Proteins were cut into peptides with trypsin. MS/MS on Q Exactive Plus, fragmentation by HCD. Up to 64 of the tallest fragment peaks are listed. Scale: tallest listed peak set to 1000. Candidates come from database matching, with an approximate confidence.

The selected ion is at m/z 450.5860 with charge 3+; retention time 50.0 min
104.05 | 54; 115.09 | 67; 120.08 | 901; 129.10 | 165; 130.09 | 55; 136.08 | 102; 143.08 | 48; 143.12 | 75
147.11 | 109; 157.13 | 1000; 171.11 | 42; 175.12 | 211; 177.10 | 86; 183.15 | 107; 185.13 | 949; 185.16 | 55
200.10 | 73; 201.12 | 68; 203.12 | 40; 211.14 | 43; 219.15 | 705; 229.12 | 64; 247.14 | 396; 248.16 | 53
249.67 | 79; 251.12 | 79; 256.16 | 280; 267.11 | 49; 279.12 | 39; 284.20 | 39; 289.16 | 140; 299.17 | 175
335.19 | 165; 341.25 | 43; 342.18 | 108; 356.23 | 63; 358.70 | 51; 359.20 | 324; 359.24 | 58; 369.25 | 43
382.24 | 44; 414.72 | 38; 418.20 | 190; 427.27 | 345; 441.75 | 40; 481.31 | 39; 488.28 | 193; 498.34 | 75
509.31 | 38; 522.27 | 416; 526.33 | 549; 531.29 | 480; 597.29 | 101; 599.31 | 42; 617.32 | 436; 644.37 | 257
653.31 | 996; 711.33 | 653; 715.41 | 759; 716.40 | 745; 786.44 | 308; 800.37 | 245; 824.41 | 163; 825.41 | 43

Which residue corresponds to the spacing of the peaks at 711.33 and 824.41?
A difference of 113.08 is observed; it matches leucine or isoleucine (L/I), residue mass 113.08.

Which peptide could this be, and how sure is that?
KVQAVLGGFDSTK
Chance of being right: 0.99

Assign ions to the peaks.
immonium F (120.08) | y1-H2O (129.10) | y1-NH3 (130.09) | y1 (147.11) | b2-NH3 (211.14) | y2 (248.16) | internal-AVL (284.20) | internal-VQA (299.17) | y3 (335.19) | b3 (356.23) | b4 (427.27) | a5 (498.34) | b5-NH3 (509.31) | b5 (526.33) | y5 (597.29) | y7 (711.33) | y8 (824.41)
Probably co-isolated: VFMYPSR (2+), giving y1 (175.12) | b2 (247.14) | y3 (359.20) | y4 (522.27) | y5 (653.31) | y6 (800.37)